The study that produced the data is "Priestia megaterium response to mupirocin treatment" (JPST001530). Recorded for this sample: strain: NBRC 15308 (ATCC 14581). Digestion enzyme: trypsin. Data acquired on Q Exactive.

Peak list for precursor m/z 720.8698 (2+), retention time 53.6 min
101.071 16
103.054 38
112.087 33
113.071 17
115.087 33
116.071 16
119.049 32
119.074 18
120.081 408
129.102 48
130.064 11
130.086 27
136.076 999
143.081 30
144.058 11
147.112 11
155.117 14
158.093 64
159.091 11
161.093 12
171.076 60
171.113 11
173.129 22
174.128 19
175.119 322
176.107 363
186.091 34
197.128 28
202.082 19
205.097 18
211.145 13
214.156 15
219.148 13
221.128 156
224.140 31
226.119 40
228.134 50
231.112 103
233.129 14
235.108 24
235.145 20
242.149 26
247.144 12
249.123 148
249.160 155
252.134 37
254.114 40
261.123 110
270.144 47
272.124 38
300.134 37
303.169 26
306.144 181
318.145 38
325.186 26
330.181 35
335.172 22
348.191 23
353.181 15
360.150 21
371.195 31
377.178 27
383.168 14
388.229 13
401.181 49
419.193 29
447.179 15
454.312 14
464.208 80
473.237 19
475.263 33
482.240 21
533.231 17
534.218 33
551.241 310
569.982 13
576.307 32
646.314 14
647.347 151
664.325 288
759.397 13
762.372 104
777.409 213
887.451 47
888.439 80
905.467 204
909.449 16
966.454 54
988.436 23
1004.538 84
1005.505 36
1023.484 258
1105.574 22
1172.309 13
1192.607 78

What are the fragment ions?
175.119 y1
377.178 y3
464.208 y4
551.241 y5
905.467 y8
1004.538 y9
1105.574 y10
1192.607 y11
249.123 b2
664.325 b6
777.409 b7
158.093 y1-NH3
360.150 y3-NH3
447.179 y4-NH3
533.231 y5-H2O
534.218 y5-NH3
887.451 y8-H2O
888.439 y8-NH3
231.112 b2-H2O
318.145 b3-H2O
419.193 b4-H2O
646.314 b6-H2O
759.397 b7-H2O
221.128 a2
214.156 int(QL-CO)
228.134 int(VQ)
242.149 int(QL)
101.071 immonium Q
112.087 immonium R-NH3
120.081 immonium F

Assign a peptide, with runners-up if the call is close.
FTSTVQLISSSDR
How sure: very high, 99%

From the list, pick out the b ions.
b2, b6 and b7.

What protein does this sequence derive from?
Cell shape-determining protein MreC (mreC, A0A0B6AQB9), residues 167 to 179.

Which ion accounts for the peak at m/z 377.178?
The m/z 377.178 peak is y3, meaning the last 3 residues (SDR), charge 1+.

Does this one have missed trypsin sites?
Zero missed sites.